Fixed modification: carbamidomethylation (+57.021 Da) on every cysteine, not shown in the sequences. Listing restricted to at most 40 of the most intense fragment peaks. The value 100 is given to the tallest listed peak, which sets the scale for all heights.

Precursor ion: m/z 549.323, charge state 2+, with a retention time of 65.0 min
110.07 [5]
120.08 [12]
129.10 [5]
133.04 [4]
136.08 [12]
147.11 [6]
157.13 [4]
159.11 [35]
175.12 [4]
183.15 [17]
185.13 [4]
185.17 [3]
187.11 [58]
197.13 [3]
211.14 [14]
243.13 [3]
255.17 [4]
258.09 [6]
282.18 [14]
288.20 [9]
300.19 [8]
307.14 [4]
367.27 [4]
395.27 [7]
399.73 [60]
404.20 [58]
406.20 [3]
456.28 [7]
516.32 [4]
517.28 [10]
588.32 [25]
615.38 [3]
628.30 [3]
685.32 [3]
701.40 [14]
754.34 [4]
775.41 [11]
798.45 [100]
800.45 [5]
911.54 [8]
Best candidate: SVIPLALPCK
Estimated confidence: confident
Calculated mass: 1096.6315 Da; Intensity explained: 83%; Cleavages seen: 8 of 9; Protein match: Tensin-1 (Tns1, E9Q0S6); Position in protein: 1711-1720; Species: Mus musculus; Precursor neutral mass: 1096.631 Da; Stretches of unproven order: S1-V2
What each peak is:
110.07 [5] unassigned
120.08 [12] unassigned
129.10 [5] y1-H2O
133.04 [4] imm C(cam)
136.08 [12] unassigned
147.11 [6] y1
157.13 [4] internal LA-CO
159.11 [35] a2
175.12 [4] unassigned
183.15 [17] internal IP-CO
185.13 [4] internal LA
185.17 [3] unassigned
187.11 [58] b2
197.13 [3] unassigned
211.14 [14] internal IP
243.13 [3] unassigned
255.17 [4] unassigned
258.09 [6] internal PC
282.18 [14] b3-H2O
288.20 [9] unassigned
300.19 [8] b3
307.14 [4] y2
367.27 [4] unassigned
395.27 [7] internal IPLA
399.73 [60] y7²⁺
404.20 [58] y3
406.20 [3] unassigned
456.28 [7] y8²⁺
516.32 [4] unassigned
517.28 [10] y4
588.32 [25] y5
615.38 [3] unassigned
628.30 [3] unassigned
685.32 [3] unassigned
701.40 [14] y6
754.34 [4] unassigned
775.41 [11] unassigned
798.45 [100] y7
800.45 [5] unassigned
911.54 [8] y8

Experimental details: The specimen is from Mus musculus. The study asks how loss of TNFα in muscle affects myoblast differentiation and which proteins in the TNFα pathway change. Primary myoblasts from floxed control and TNFα conditional knockout mice were differentiated for 2 days, and their nuclear and cytoplasmic proteins were profiled separately. Recorded for this sample: material: primary myoblasts; genotype: floxed control (Tnf flox); time: 2 days differentiation; extract: nuclear protein fraction. The protein sample was treated with trypsin for digestion. Data were collected with HCD fragmentation on Orbitrap Exploris 480.